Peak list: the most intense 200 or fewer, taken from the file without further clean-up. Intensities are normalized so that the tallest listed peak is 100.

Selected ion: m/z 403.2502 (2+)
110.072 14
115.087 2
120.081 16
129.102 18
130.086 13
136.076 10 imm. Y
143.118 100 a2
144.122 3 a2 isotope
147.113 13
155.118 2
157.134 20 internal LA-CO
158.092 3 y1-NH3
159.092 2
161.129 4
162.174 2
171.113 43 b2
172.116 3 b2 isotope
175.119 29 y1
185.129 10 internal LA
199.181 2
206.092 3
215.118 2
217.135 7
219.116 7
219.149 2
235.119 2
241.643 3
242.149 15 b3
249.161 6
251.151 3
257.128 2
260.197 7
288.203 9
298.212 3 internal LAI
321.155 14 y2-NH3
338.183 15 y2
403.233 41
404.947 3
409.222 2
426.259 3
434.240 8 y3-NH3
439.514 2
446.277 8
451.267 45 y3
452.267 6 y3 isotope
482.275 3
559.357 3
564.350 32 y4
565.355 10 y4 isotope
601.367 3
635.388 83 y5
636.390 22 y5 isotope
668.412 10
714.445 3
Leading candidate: GLAILYR
P(correct): 99%
Close rivals: nothing close
Mods: none; Chemical formula: C38H64N10O9; Precursor error: +0.1 ppm; Share of listed intensity explained: 68%; Bonds covered: 5 of 6; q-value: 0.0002; Protein: Beta-fructofuranosidase (A0A3Q7IMP2); Location: 207-213; Protein's organism: Solanum lycopersicum; Neutral mass: 804.486 Da; Stretches of unproven order: G1-L2

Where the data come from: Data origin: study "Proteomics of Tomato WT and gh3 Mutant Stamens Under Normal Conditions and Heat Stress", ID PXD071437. Taxon: Solanum lycopersicum. Sample conditions: strain: Micro-Tom; material: stamens from 10 mm floral buds. Proteolysis was carried out with trypsin. Note that the instrument was Q Exactive.